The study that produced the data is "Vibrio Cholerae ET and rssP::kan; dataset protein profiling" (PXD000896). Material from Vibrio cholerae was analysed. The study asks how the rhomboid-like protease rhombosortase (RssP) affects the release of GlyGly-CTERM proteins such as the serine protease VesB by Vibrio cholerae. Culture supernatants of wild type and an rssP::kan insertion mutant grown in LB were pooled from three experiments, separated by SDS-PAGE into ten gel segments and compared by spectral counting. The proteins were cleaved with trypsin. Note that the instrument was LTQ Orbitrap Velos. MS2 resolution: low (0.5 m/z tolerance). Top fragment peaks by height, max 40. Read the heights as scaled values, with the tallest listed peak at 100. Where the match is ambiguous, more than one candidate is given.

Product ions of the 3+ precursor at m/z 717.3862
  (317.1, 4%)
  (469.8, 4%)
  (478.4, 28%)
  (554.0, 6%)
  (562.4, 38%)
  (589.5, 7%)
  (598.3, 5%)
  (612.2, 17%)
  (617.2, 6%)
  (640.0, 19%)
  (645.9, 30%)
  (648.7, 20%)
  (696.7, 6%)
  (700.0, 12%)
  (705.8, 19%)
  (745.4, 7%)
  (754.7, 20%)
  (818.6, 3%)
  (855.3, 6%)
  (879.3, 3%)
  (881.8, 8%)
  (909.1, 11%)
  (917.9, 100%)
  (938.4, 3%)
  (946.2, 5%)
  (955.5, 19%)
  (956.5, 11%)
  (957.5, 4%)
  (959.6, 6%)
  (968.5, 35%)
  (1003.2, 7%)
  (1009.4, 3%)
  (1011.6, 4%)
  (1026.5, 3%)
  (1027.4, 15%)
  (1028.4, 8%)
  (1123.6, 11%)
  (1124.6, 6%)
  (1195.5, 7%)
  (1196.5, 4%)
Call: SQTPTKPDTAPAPLKVEQNK (confidence 0.99)
Formula: C93H156N26O32
Order taken from the database: S1-Q2, P4-T5, T9-A10, P13-L14, V16-E17, Q18-K20
Assignments:
  (317.1, 4%) [b3]
  (469.8, 4%) [?]
  (478.4, 28%) [y8^2]
  (554.0, 6%) [?]
  (562.4, 38%) [y10^2]
  (589.5, 7%) [?]
  (598.3, 5%) [?]
  (612.2, 17%) [y17^3]
  (617.2, 6%) [y5]
  (640.0, 19%) [?]
  (645.9, 30%) [y18^3]
  (648.7, 20%) [y12^2]
  (696.7, 6%) [?]
  (700.0, 12%) [?]
  (705.8, 19%) [y13^2]
  (745.4, 7%) [y6]
  (754.7, 20%) [y14^2]
  (818.6, 3%) [y15^2]
  (855.3, 6%) [b8]
  (879.3, 3%) [?]
  (881.8, 8%) [b17^2]
  (909.1, 11%) [?]
  (917.9, 100%) [y17^2]
  (938.4, 3%) [?]
  (946.2, 5%) [?]
  (955.5, 19%) [y8]
  (956.5, 11%) [?]
  (957.5, 4%) [?]
  (959.6, 6%) [?]
  (968.5, 35%) [y18^2]
  (1003.2, 7%) [?]
  (1009.4, 3%) [?]
  (1011.6, 4%) [?]
  (1026.5, 3%) [y9]
  (1027.4, 15%) [b10]
  (1028.4, 8%) [b10 isotope]
  (1123.6, 11%) [y10]
  (1124.6, 6%) [?]
  (1195.5, 7%) [b12]
  (1196.5, 4%) [b12 isotope]